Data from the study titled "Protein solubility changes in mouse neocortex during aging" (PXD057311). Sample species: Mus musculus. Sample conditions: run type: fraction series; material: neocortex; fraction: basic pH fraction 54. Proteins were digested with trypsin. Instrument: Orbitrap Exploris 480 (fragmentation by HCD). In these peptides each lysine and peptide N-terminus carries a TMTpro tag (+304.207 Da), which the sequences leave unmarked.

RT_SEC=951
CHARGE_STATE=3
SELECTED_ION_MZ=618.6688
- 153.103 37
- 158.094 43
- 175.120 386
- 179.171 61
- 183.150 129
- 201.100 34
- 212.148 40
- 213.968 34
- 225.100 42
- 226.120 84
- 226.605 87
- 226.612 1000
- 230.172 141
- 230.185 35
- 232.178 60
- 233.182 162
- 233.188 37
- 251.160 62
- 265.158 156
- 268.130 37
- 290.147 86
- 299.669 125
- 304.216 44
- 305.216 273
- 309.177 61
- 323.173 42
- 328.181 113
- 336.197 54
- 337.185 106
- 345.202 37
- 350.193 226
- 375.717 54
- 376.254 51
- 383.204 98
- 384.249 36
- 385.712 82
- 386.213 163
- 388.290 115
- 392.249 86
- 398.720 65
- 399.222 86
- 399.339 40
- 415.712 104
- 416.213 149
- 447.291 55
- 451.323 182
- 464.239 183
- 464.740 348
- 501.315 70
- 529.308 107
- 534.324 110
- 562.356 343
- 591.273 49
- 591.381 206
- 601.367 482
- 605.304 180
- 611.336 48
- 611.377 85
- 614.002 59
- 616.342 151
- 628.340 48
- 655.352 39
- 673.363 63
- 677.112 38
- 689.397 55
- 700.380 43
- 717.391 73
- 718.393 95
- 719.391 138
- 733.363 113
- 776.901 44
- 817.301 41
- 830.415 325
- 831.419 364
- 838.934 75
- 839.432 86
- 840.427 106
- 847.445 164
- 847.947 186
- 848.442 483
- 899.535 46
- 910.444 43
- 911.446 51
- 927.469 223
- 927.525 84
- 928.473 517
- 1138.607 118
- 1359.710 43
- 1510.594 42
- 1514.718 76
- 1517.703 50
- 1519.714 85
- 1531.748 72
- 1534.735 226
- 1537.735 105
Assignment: SHSTPLPPQGSGQTR
Conf.: 99%
Mods: only the fixed ones | Elemental formula: C72[13C]7H129N23[15N]2O26 | Theoretical neutral mass: 1852.9716 Da | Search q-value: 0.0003 | Protein: Neuronal tyrosine-phosphorylated phosphoinositide-3-kinase adapter 1 (Nyap1, Q6PFX7) | Taxon: Mus musculus | Neutral mass: 1852.985 Da | Order not shown by the fragments: P5-L6, G10-T14
Labelled peaks:
158.094	y1-NH3
175.120	y1
265.158	b2++
299.669	b3-H2O++
305.216	tag ion
323.173	int PPQ
350.193	b4-H2O++
386.213	y3-H2O
392.249	b1
398.720	b5-H2O++
415.712	y8++
464.239	y9++
501.315	a2
529.308	b2
605.304	y6
616.342	b3
689.397	a4
717.391	b4
733.363	y7
830.415	y8
899.535	a6
910.444	y9-NH3
927.469	y9
927.525	b6